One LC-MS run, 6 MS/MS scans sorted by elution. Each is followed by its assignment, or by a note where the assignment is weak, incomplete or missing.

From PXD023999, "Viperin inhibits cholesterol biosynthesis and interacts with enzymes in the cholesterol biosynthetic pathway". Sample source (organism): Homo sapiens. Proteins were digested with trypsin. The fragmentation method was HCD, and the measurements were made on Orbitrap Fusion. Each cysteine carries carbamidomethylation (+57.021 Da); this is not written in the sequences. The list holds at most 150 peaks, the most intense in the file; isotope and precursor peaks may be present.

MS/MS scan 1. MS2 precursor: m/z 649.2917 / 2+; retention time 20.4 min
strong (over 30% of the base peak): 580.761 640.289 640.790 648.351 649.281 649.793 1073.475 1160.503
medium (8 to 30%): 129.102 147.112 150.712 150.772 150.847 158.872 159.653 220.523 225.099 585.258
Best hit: HSNSEHKDSEK
ID confidence: 0.90
Error: -0.5 ppm
Matched intensity: 46%
Ions assigned:
640.289	parent-H2O++
1160.503	y10
580.761	y10++
640.790	parent-H2O++ 13C
1073.475	y9
225.099	b2
147.112	y1
129.102	y1-H2O

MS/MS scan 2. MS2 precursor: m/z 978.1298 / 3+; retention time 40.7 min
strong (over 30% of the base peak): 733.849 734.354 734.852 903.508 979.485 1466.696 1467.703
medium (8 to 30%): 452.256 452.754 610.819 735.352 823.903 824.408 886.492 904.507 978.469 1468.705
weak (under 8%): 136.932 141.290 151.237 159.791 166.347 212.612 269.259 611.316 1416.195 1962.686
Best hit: VLHHM[Oxidation]GGMAGLQSMMRQFQQGAAGNMK
ID confidence: 0.15
Could also be: VLHHMGGM[Oxidation]AGLQSMMRQFQQGAAGNMK, 0.10; VLHHMGGMAGLQSM[Oxidation]MRQFQQGAAGNMK, 0.10; VLHHMGGMAGLQSMMRQFQQGAAGNM[Oxidation]K, 0.10; none of these, 0.55
Ions assigned, taking the likeliest candidate:
733.849	b14++
734.354	b14++ 13C
734.852	b14++ 13C2
1466.696	b14
1467.703	b14 13C
1468.705	b14 13C2
735.352	b14++ 13C3

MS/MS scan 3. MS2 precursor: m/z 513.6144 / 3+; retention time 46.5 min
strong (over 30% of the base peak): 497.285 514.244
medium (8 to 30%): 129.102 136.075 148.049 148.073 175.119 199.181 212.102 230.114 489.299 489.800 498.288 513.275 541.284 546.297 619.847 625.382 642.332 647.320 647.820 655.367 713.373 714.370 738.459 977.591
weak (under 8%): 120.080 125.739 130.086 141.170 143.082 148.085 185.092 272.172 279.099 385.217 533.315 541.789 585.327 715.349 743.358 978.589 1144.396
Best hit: TQASSSPAALKPPAGR
ID confidence: 0.90
Error: +0.1 ppm
Matched intensity: 36%
Ions assigned:
497.285	y5
489.299	y10++
977.591	y10
619.847	y13++
175.119	y1
230.114	b2
498.288	y5 13C
212.102	b2-H2O
625.382	y6
489.800	y10++ 13C
655.367	y14++
738.459	y7
978.589	y10 13C
185.092	int SP
143.082	int AA

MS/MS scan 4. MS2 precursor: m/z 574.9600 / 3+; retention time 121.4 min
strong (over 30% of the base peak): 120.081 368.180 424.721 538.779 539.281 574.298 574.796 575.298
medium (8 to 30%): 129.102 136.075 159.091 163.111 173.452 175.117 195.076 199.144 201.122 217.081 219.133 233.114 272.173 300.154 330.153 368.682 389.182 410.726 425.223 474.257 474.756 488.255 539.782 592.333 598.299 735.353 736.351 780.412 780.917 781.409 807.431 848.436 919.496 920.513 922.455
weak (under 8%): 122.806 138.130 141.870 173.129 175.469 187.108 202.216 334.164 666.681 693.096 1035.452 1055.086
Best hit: DRPSAAHIVEALETDV
ID confidence: 0.90
Error: -0.1 ppm
Matched intensity: 37%
Ions assigned:
538.779	b10++
424.721	b8++
368.180	b7++
539.281	b10++ 13C
474.257	b9++
735.353	b7
425.223	b8++ 13C
368.682	b7++ 13C
848.436	b8
474.756	b9++ 13C
233.114	y2
539.782	b10++ 13C2
300.154	int VEA
598.299	b6
736.351	b7 13C
334.164	y3

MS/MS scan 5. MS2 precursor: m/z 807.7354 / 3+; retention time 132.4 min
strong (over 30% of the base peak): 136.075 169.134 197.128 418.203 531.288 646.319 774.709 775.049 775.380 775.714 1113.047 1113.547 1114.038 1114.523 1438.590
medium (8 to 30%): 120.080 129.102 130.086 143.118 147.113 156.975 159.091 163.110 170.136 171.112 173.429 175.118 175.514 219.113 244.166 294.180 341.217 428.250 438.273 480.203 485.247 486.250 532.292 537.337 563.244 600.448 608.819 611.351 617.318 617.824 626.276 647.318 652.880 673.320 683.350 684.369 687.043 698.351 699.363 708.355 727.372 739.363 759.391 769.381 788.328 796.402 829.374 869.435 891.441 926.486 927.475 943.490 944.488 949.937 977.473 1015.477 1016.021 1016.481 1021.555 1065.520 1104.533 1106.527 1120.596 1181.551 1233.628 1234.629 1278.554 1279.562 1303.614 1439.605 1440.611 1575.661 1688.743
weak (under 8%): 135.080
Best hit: VPPVLQVLHCGDESMLDIGGER
ID confidence: 0.99
Error: +0.6 ppm
Matched intensity: 46%
Ions assigned:
1113.547	y20++ 13C
531.288	y5
775.380	y21+++ 13C2
1113.047	y20++
169.134	a2
197.128	b2
646.319	y6
774.709	y21+++
775.714	y21+++ 13C3
775.049	y21+++ 13C
1438.590	y13
418.203	y4
977.473	y9
1575.661	y14
1278.554	y12
532.292	y5 13C
759.391	y7
1279.562	y12 13C
438.273	int PVLQ
1104.533	y20-NH3++
1439.605	y13 13C
647.318	y6 13C
1106.527	y10
1440.611	y13 13C2
949.937	y17-NH3++
175.118	y1
788.328	y14++
341.217	int VLQ
1688.743	y15
294.180	b3
170.136	a2 13C
537.337	int PVLQV

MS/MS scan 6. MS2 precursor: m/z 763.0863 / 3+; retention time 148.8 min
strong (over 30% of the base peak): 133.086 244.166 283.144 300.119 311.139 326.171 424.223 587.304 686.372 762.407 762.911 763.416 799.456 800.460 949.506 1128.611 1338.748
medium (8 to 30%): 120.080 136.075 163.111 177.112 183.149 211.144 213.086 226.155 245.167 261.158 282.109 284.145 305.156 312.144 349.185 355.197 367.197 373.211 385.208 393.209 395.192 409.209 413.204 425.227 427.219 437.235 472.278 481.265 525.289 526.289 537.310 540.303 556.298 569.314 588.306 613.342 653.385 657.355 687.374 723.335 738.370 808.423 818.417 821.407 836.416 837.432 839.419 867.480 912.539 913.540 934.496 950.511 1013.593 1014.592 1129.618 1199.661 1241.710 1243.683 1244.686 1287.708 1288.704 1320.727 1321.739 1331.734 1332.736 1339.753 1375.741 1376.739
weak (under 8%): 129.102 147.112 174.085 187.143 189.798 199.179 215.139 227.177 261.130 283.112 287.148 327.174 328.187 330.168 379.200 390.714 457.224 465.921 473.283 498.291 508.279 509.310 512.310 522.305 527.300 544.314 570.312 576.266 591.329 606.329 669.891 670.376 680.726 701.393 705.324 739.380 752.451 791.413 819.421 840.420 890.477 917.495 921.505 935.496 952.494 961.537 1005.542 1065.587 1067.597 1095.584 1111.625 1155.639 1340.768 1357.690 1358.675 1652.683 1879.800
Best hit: YFILPDSLPLDTLLVDVEPK
ID confidence: 0.99
Error: -1.2 ppm
Matched intensity: 64%
Ions assigned:
311.139	b2
799.456	y7
244.166	y2
686.372	y6
424.223	b3
283.144	a2
326.171	int LPD
587.304	y5
1338.748	y12
800.460	y7 13C
1128.611	y10
300.119	int PDS
949.506	b8
836.416	b7
1339.753	y12 13C
355.197	y3-H2O
687.374	y6 13C
912.539	y8
472.278	y4
425.227	b3 13C
413.204	int LPDS
136.075	imm. Y
537.310	b4
1129.618	y10 13C
1013.593	y9
183.149	int LP-CO
867.480	y16-NH3++
312.144	b2 13C
950.511	b8 13C
913.540	y8 13C
653.385	int PLDTLL
1241.710	y11
1320.727	y12-H2O
1375.741	b12
427.219	int PLDT
282.109	int PDS-H2O
211.144	int LP
556.298	y10-NH3++
226.155	y2-H2O
213.086	int PD
120.080	imm. F
1014.592	y9 13C
1376.739	b12 13C
808.423	a7
284.145	a2 13C
588.306	y5 13C
1321.739	y12-H2O 13C
818.417	b7-H2O
540.303	int PLDTL
245.167	y2 13C
261.158	int FI
373.211	y3
147.112	y1
509.310	a4
498.291	y9-H2O++
328.187	int LVD
669.891	y12++
187.143	int TL-CO
199.179	int IL-CO
819.421	b7-H2O 13C
327.174	int LPD 13C
129.102	y1-H2O
921.505	a8
1357.690	b12-H2O
330.168	int LDT
227.177	int IL
215.139	int TL
473.283	y4 13C